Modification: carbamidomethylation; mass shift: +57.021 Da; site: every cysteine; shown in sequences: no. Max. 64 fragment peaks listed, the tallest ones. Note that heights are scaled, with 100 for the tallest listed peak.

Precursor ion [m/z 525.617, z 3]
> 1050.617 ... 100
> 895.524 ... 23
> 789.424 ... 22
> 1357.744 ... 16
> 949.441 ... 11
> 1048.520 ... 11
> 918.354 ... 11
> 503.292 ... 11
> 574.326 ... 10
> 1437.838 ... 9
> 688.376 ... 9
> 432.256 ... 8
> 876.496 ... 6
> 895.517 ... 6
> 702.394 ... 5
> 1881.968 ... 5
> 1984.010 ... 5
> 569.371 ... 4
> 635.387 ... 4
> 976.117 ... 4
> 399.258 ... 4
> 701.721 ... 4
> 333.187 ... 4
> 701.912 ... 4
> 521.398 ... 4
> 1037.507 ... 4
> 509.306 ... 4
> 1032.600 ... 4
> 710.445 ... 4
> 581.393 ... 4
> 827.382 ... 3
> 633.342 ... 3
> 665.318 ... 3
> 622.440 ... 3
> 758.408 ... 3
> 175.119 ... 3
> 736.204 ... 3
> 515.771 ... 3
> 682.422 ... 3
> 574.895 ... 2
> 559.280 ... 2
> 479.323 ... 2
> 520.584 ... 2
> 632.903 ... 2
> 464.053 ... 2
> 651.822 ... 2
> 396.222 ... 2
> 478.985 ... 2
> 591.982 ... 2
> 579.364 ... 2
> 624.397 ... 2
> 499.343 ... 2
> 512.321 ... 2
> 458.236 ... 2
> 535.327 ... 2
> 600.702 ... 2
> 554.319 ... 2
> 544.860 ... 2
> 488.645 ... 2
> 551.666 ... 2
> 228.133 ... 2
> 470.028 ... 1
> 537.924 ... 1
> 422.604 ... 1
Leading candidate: VGALSVVCTNAAVASR (confidence 99%)
Monoisotopic mass: 1573.8246 Da
Matched intensity: 25%
Bond coverage: 10 of 15
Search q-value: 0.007
Protein: Aspartate aminotransferase (LOC112274424, A0A2K1IRV4)
Protein's organism: Physcomitrium patens
Precursor neutral mass: 1573.829 Da
Stretches of unproven order: V1-A3, L4-V6, A14-S15
Peak labels: {"y(8)": 789.424, "y(9)": 949.441, "y(10)": 1048.520, "y(5)": 503.292, "y(6)": 574.326, "y(7)": 688.376, "y(4)": 432.256, "int(LSVV)": 399.258, "y(3)": 333.187, "b(6)-H2O": 509.306, "y(1)": 175.119, "b(3)": 228.133}

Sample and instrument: Sample source (organism): Physcomitrium patens. Proteins were subjected to digestion with trypsin. MS instrument: LTQ Orbitrap Velos.